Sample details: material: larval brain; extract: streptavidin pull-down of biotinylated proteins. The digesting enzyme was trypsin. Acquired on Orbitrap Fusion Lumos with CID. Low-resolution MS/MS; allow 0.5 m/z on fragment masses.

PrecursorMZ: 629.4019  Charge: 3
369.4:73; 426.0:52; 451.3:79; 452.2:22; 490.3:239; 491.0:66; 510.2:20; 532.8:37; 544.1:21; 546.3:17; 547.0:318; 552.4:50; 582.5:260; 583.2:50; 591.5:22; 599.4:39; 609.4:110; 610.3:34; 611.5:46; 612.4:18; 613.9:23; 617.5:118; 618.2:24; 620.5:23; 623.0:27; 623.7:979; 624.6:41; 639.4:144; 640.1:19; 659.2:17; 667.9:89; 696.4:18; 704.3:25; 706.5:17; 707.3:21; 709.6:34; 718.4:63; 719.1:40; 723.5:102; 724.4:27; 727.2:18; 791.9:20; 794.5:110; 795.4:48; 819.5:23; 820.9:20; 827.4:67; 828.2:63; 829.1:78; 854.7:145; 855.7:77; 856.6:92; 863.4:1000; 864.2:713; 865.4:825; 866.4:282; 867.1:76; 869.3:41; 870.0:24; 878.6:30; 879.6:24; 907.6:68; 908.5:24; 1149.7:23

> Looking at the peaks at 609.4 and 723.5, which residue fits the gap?
Gap of 114.1 observed, consistent with residue mass 114.0 for asparagine (N).

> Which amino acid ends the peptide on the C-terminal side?
Lysine, written K.

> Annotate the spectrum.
[(451.3, "y1 +K[+304.2071]"), (552.4, "y2 +T"), (609.4, "y3 +G"), (723.5, "y4 +N"), (794.5, "y5 +A"), (907.6, "y6 +I"), (1149.7, "y8 +LE"), (490.3, "b3(2+) +[+304.2071]-K[+304.2071]LE"), (547.0, "b4(2+) +I"), (582.5, "b5(2+) +A"), (639.4, "b6(2+) +N"), (667.9, "b7(2+) +G"), (623.7, "precursor-H2O(3+)"), (452.2, "y1 isotope"), (610.3, "y3 isotope"), (724.4, "y4 isotope"), (795.4, "y5 isotope"), (908.5, "y6 isotope")]

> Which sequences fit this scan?
- [+304.2071]-K[+304.2071]LEIANGTK[+304.2071] (very strong, 99%)